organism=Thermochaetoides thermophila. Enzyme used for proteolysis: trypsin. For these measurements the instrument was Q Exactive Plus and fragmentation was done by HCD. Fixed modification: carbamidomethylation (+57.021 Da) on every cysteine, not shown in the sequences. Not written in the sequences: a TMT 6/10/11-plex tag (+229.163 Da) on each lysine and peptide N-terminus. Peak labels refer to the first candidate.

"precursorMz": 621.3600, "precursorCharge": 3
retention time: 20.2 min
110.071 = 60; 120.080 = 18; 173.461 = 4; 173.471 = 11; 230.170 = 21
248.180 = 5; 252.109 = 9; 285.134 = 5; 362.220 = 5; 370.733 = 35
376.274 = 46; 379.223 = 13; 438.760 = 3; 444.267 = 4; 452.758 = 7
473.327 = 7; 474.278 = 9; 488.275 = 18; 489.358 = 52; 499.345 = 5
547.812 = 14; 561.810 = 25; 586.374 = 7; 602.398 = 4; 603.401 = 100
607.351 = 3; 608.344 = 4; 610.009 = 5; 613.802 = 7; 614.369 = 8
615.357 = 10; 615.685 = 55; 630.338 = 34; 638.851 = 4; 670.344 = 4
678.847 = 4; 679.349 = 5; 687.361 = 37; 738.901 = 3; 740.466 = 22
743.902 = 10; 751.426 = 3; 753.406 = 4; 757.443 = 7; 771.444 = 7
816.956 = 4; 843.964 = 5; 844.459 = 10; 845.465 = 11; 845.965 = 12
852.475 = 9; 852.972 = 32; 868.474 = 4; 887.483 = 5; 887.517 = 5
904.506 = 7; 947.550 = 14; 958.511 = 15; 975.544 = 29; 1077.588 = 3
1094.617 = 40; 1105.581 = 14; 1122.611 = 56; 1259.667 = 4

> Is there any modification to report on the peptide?
No modification to report.

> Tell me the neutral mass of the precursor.
1861.058 Da, i.e. (m/z − 1.00728) × 3.

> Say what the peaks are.
110.07 -> imm(H) | 120.08 -> imm(F) | 230.17 -> whole tag | 252.11 -> HN internal | 285.13 -> FH internal | 362.22 -> y4-NH3++ | 370.73 -> y4++ | 376.27 -> y1 | 379.22 -> b4++ | 444.27 -> y5++ | 452.76 -> b5++ | 488.28 -> b6++ | 489.36 -> y2 | 561.81 -> b7++ | 586.37 -> y3-NH3 | 603.40 -> y3 | 615.36 -> parent-H2O+++ | 615.69 -> parent-NH3+++ | 630.34 -> b8++ | 678.85 -> b9-NH3++ | 679.35 -> b9-NH3++ 13C | 687.36 -> b9++ | 740.47 -> y4 | 743.90 -> b10++ | 757.44 -> b4 | 887.48 -> b5-NH3 | 904.51 -> b5 | 947.55 -> a6 | 958.51 -> b6-NH3 | 975.54 -> b6 | 1094.62 -> a7 | 1105.58 -> b7-NH3 | 1122.61 -> b7 | 1259.67 -> b8

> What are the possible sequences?
* IREEFAFHNLK, probability 99%

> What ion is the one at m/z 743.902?
Ion b10++ is the peak at m/z 743.902: the first 10 residues (IREEFAFHNL), charge 2+.

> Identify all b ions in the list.
b4, b5, b6, b7, b8, b9 and b10.